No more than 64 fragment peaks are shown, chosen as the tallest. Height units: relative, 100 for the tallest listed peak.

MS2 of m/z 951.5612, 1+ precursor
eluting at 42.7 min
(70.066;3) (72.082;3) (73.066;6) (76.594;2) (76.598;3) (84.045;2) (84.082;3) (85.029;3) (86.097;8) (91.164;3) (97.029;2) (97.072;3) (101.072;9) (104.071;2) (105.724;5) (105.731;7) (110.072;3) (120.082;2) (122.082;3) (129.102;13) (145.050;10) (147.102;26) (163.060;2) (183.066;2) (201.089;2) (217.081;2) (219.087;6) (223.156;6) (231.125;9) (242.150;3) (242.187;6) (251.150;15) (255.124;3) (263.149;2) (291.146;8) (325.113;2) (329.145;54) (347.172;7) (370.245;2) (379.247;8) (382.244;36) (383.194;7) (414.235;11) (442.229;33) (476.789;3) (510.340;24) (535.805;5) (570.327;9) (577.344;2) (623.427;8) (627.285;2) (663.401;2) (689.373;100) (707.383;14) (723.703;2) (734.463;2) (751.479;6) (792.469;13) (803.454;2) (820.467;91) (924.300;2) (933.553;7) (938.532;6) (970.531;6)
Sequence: AEQIKHIL
Probability correct: 0.99
Modifications: none
Formula: C43H74N12O12
Calculated monoisotopic mass: 950.5549 Da
Precursor error: -1.0 ppm
Bonds covered: 6 of 7
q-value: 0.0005
Precursor neutral mass: 950.554 Da
Identified fragments:
(70.066;3) [unknown] (72.082;3) [unknown] (73.066;6) [unknown] (76.594;2) [unknown] (76.598;3) [unknown] (84.045;2) [immonium E-H2O] (84.082;3) [immonium K-NH3] (85.029;3) [unknown] (86.097;8) [immonium L/I] (91.164;3) [unknown] (97.029;2) [unknown] (97.072;3) [unknown] (101.072;9) [immonium Q] (104.071;2) [unknown] (105.724;5) [unknown] (105.731;7) [unknown] (110.072;3) [immonium H] (120.082;2) [unknown] (122.082;3) [unknown] (129.102;13) [unknown] (145.050;10) [unknown] (147.102;26) [unknown] (163.060;2) [unknown] (183.066;2) [unknown] (201.089;2) [b2] (217.081;2) [unknown] (219.087;6) [unknown] (223.156;6) [HI-CO internal] (231.125;9) [unknown] (242.150;3) [QI internal] (242.187;6) [IK internal] (251.150;15) [HI internal] (255.124;3) [unknown] (263.149;2) [unknown] (291.146;8) [unknown] (325.113;2) [unknown] (329.145;54) [b3] (347.172;7) [unknown] (370.245;2) [QIK internal] (379.247;8) [IKH internal] (382.244;36) [y3] (383.194;7) [unknown] (414.235;11) [a4] (442.229;33) [b4] (476.789;3) [unknown] (510.340;24) [y4] (535.805;5) [unknown] (570.327;9) [b5] (577.344;2) [unknown] (623.427;8) [y5] (627.285;2) [unknown] (663.401;2) [unknown] (689.373;100) [b6-H2O] (707.383;14) [b6] (723.703;2) [unknown] (734.463;2) [y6-NH3] (751.479;6) [y6] (792.469;13) [a7] (803.454;2) [unknown] (820.467;91) [b7] (924.300;2) [unknown] (933.553;7) [precursor-H2O] (938.532;6) [unknown] (970.531;6) [unknown]

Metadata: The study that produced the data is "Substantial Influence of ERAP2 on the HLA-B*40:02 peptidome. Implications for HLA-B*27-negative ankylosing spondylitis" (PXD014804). Organism of origin: Homo sapiens. Sample details: strain: HMy2.C1R transfected with HLA-B*40:02; material: B lymphoblastoid cells; extract: HLA class I-bound peptides (W6/32 immunoaffinity, acid elution). The peptides were measured without protease digestion. Recorded with HCD fragmentation (instrument: Q Exactive).